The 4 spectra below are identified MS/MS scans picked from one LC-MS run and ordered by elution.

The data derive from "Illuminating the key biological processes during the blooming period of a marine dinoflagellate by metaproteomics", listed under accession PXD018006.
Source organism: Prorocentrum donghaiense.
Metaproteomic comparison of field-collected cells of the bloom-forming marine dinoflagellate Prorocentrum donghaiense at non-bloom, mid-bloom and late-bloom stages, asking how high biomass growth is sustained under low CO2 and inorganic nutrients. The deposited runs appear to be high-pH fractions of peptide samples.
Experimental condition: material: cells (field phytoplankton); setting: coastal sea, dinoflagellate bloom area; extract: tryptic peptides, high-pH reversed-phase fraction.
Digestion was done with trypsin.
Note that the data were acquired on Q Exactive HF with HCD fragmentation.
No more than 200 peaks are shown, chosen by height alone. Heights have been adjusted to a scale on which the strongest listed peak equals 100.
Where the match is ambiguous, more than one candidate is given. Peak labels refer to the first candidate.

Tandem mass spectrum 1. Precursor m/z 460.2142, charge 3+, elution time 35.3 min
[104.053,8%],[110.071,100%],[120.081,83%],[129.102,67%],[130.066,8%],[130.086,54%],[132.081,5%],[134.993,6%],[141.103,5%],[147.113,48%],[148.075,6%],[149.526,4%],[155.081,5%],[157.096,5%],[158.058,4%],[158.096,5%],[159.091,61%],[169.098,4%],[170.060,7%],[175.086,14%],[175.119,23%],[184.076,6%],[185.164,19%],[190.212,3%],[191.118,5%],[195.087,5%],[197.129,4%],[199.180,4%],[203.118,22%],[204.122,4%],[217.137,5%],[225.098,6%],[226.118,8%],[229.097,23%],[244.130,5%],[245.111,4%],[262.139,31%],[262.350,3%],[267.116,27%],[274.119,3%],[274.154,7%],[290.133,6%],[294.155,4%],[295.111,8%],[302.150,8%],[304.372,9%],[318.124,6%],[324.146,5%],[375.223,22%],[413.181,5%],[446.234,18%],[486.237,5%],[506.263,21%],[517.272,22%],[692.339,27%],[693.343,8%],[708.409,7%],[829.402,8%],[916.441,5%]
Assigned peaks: 147.113 y1, 262.139 y2, 375.223 y3, 506.263 y4, 692.339 y5, 829.402 y6, 916.441 y7, 295.111 b2, 129.102 y1-H2O, 130.086 y1-NH3, 244.130 y2-H2O, 245.111 y2-NH3, 302.150 b3-CH4SO, 486.237 b5-CH4SO, 267.116 a2, 141.103 int. AP-CO, 169.098 int. AP, 225.098 int. SH, 290.133 int. WM-CO, 318.124 int. WM, 324.146 int. HW, 104.053 imm M, 110.071 imm H, 120.081 imm F, 159.091 imm W, 693.343 y5 M+1
Candidate: M(+15.99)FAPSHWMLDK - secure, 99%
Monoisotopic mass: 1377.6210 Da | Mass error: -0.1 ppm | Order not shown by the fragments: M1-F2, A3-P4

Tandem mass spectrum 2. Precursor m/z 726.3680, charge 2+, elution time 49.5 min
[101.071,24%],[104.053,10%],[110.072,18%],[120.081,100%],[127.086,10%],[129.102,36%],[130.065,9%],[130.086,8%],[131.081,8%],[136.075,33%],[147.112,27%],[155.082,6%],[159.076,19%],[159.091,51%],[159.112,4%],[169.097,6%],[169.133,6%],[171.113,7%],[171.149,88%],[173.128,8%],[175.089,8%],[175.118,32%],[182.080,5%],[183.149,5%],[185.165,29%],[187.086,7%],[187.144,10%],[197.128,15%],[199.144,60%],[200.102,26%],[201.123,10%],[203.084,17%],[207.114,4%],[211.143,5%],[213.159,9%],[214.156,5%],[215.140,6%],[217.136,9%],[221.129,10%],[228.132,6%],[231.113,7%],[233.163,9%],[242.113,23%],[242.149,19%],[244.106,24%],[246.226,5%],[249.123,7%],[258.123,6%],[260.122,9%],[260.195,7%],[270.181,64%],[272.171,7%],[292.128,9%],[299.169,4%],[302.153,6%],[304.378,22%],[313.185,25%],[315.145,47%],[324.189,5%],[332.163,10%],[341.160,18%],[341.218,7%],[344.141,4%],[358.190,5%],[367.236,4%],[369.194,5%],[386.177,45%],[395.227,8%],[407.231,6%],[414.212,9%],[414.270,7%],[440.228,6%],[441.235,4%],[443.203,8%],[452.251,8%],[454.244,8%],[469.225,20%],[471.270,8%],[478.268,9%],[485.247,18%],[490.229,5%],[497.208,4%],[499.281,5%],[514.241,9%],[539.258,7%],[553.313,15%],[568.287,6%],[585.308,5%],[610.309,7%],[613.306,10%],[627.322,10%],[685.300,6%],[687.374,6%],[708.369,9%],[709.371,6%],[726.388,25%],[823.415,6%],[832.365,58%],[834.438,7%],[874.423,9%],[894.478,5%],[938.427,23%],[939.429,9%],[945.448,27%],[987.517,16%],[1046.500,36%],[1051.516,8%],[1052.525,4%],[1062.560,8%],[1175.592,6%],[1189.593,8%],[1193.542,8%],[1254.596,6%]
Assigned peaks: 147.112 y1, 260.195 y2, 407.231 y3, 478.268 y4, 708.369 y6, 823.415 y7, 938.427 y8, 1051.516 y9, 199.144 b2, 270.181 b3, 129.102 y1-H2O, 130.086 y1-NH3, 414.270 y4-CH4SO, 987.517 y9-CH4SO, 1189.593 y11-CH4SO, 171.149 a2, 302.153 int. VAM, 332.163 int. AM(+15.99)L, 104.053 imm M, 709.371 y6 M+1, 939.429 y8 M+1, 1052.525 y9 M+1
Candidate: VVAMIDDMVAM(+15.99)LK - secure, 99%
Monoisotopic mass: 1450.7234 Da | Mass error: -1.3 ppm | Order not shown by the fragments: M8-V9

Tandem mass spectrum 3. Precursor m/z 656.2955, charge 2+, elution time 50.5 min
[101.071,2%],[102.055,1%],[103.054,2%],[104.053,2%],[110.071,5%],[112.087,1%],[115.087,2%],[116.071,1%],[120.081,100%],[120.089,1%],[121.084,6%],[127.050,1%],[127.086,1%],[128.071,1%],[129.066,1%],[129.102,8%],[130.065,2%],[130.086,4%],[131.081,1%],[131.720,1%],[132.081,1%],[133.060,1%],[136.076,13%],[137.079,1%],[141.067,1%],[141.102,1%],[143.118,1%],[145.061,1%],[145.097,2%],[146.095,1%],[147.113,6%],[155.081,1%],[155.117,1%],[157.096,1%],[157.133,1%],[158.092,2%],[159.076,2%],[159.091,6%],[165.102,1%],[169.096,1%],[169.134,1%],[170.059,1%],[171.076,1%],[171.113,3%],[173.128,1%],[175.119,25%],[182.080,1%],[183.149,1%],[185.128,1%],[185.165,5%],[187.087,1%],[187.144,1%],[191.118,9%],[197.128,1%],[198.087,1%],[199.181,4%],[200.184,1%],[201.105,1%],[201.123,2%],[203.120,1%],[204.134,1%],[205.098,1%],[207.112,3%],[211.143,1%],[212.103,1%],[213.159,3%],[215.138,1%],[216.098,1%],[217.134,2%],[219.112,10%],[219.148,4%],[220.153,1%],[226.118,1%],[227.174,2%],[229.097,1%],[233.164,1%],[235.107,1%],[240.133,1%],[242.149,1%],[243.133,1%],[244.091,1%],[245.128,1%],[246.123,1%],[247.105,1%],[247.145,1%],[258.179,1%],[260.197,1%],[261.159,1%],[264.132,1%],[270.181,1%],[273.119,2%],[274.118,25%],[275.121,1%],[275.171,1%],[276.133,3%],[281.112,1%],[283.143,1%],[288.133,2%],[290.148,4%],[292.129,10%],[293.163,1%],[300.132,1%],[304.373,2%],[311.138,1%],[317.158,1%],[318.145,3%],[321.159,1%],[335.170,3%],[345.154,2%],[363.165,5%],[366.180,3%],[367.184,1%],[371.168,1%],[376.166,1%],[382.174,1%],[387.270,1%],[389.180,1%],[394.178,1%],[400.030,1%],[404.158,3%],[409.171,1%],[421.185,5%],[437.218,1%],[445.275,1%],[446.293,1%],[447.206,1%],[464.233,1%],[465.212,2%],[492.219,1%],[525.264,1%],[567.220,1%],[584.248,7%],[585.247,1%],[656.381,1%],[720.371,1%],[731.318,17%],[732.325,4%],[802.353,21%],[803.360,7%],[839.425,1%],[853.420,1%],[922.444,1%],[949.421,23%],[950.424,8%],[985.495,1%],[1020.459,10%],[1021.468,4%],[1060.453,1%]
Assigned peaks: 175.119 y1, 290.148 y2, 421.185 y3, 584.248 y4, 731.318 y5, 802.353 y6, 949.421 y7, 1020.459 y8, 145.061 b2, 292.129 b3, 363.165 b4, 158.092 y1-NH3, 273.119 y2-NH3, 404.158 y3-NH3, 567.220 y4-NH3, 127.050 b2-H2O, 274.118 b3-H2O, 345.154 b4-H2O, 492.219 b5-H2O, 264.132 a3, 335.170 a4, 191.118 int. FA-CO, 207.112 int. SF-CO, 219.112 int. FA, 235.107 int. SF, 283.143 int. FY-CO, 311.138 int. FY, 366.180 int. FAF, 382.174 int. AFY, 437.218 int. FAFA, 104.053 imm M, 112.087 imm R-NH3, 120.081 imm F, 136.076 imm Y, 121.084 imm F M+1, 137.079 imm Y M+1, 275.121 b3-H2O M+1, 367.184 int. FAF M+1, 585.247 y4 M+1, 732.325 y5 M+1, 803.360 y6 M+1, 950.424 y7 M+1, 1021.468 y8 M+1
Candidate: GSFAFAFYMDR - secure, 99%
Monoisotopic mass: 1310.5754 Da | Mass error: +0.8 ppm | Order not shown by the fragments: G1-S2

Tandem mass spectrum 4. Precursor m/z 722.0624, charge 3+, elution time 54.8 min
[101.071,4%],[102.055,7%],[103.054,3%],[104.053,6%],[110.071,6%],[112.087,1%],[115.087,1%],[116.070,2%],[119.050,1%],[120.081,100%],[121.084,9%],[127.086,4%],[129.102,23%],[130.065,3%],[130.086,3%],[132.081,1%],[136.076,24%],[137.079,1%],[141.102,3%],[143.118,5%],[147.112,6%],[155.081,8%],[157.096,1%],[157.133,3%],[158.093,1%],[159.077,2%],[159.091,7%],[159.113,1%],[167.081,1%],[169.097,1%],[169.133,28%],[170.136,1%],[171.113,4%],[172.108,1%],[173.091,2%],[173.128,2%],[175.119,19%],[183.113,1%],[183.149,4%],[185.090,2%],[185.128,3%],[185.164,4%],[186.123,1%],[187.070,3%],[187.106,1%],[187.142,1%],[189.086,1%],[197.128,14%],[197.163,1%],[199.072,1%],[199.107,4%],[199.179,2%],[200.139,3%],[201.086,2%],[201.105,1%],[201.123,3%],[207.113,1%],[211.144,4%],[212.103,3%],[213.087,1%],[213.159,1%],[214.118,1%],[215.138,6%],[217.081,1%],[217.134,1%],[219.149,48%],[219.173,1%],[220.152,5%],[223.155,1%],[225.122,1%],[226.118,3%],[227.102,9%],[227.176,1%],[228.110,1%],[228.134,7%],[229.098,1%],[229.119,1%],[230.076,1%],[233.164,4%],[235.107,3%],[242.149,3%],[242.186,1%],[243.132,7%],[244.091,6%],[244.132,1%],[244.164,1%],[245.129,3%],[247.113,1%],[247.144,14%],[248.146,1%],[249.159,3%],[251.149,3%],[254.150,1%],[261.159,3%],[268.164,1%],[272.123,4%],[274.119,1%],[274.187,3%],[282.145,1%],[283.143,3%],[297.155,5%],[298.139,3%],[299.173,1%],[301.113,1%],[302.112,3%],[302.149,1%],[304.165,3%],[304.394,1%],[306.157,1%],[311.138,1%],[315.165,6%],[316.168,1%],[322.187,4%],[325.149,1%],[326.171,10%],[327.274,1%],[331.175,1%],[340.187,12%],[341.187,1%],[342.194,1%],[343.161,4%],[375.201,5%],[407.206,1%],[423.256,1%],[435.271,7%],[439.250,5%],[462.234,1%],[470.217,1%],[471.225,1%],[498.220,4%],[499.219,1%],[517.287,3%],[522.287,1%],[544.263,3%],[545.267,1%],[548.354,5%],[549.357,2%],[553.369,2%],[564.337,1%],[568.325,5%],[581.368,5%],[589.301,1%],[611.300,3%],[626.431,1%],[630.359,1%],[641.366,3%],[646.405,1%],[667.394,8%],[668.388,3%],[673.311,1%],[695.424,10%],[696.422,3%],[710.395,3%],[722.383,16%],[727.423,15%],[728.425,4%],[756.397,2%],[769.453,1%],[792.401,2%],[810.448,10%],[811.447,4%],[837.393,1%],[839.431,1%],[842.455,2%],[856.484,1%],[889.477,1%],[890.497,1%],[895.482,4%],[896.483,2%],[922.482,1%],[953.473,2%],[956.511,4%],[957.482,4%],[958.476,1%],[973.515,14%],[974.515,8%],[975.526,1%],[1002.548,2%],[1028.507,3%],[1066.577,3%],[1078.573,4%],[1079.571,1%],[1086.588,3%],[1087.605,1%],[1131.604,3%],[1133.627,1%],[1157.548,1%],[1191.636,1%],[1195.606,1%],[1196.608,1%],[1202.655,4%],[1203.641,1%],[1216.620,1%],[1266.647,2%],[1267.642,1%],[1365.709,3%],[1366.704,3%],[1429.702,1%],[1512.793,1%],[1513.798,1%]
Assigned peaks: 175.119 y1, 322.187 y2, 435.271 y3, 548.354 y4, 695.424 y5, 810.448 y6, 973.515 y7, 1086.588 y8, 792.401 y13²⁺, 242.186 b2, 581.368 b5, 1078.573 b10, 158.093 y1-NH3, 953.473 y16-NH3²⁺, 564.337 b5-NH3, 553.369 a5, 272.123 int. PSS, 282.145 int. PPS, 340.187 int. IPE, 498.220 int. PPSSE, 611.300 int. PPSSEI, 102.055 imm E, 112.087 imm R-NH3, 120.081 imm F, 136.076 imm Y, 121.084 imm F M+1, 137.079 imm Y M+1, 341.187 int. IPE M+1, 499.219 int. PPSSE M+1, 549.357 y4 M+1, 696.422 y5 M+1, 811.447 y6 M+1, 974.515 y7 M+1, 975.526 y7 M+2, 1079.571 b10 M+1
Candidate: KIPEIPPSSEIYDFIIFR - secure, 99%
Monoisotopic mass: 2163.1616 Da | Mass error: +1.7 ppm | Order not shown by the fragments: K1-I2, P3-I5, P6-E10